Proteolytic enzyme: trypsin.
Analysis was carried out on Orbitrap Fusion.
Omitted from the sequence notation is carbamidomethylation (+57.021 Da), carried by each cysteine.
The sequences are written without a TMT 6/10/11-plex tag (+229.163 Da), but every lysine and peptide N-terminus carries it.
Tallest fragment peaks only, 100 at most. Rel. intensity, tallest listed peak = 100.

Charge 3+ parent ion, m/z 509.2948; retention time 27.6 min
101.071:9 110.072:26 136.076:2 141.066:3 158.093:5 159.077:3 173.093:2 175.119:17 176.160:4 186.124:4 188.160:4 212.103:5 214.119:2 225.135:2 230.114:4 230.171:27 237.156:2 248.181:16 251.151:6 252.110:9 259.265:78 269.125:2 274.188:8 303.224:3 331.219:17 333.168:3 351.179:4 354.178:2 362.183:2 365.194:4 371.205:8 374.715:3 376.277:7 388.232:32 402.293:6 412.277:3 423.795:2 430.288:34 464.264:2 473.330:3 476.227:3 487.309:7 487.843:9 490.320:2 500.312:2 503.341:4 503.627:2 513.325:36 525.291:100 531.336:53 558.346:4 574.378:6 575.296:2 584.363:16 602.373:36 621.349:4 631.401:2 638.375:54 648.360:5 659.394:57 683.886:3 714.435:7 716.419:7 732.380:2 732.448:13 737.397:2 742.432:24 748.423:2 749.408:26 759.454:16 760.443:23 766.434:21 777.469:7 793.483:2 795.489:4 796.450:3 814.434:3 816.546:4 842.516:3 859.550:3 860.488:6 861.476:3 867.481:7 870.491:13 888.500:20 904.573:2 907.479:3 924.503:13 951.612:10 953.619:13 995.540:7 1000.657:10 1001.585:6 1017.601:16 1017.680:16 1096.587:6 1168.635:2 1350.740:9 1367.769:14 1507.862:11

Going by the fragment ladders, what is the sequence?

Neutral precursor mass: 1524.863 Da, from m/z 509.2948 at charge 3+.

y ladder, read from the C-terminal end, beginning with water plus a proton (19.018):
y1 175.119: +156.101 = R
y2 274.188: +99.069 = V
y3 388.232: +114.044 = N
y4 525.291: +137.059 = H
y5 638.375: +113.084 = L/I
y6 766.434: +128.059 = Q
y7 867.481: +101.047 = T
y8 924.503: +57.022 = G
y9 995.540: +71.037 = A
y10 1096.587: +101.047 = T
Remainder from the last y ion to MH+: 429.28 = maybe L/I + S, or T + V, after taking off the terminal +229.16; order not shown

b ladder, starting at 1.007 for a proton, read from the N-terminus:
b1 331.219: +330.212 = T with the terminal +229.16
b2 430.288: +99.069 = V
b3 531.336: +101.048 = T
b4 602.373: +71.037 = A
b5 659.394: +57.021 = G
b6 760.443: +101.049 = T
b7 888.500: +128.057 = Q
b8 1001.585: +113.085 = L/I

The matching sequence is TVTAGTQLHNVR, which has a calculated mass of 1524.858 Da. The mass differences alone cannot distinguish L from I.

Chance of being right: 99%
Peak annotations: 525.291 = y4 | 659.394 = b5 | 638.375 = y5 | 531.336 = b3 | 513.325 = b3-H2O | 602.373 = b4 | 430.288 = b2 | 388.232 = y3 | 230.171 = tag ion | 749.408 = y6-NH3 | 110.072 = imm H | 742.432 = b6-H2O | 760.443 = b6 | 766.434 = y6 | 888.500 = b7 | 175.119 = y1 | 331.219 = b1 | 584.363 = b4-H2O | 732.448 = a6 | 924.503 = y8 | 870.491 = b7-H2O | 101.071 = imm Q | 252.110 = internal HN | 274.188 = y2 | 371.205 = y3-NH3 | 867.481 = y7 | 995.540 = y9 | 574.378 = a4 | 402.293 = a2 | 1001.585 = b8 | 251.151 = internal LH | 1096.587 = y10 | 212.103 = internal TQ-H2O | 158.093 = y1-NH3 | 621.349 = y5-NH3 | 351.179 = internal HNV | 365.194 = internal LHN | 503.341 = a3 | 230.114 = internal TQ | 186.124 = internal NV-CO | 141.066 = internal GT-H2O | 412.277 = b2-H2O | 907.479 = y8-NH3 | 303.224 = a1 | 159.077 = internal GT | 214.119 = internal NV | 464.264 = internal LHNV | 173.093 = internal TA | 631.401 = a5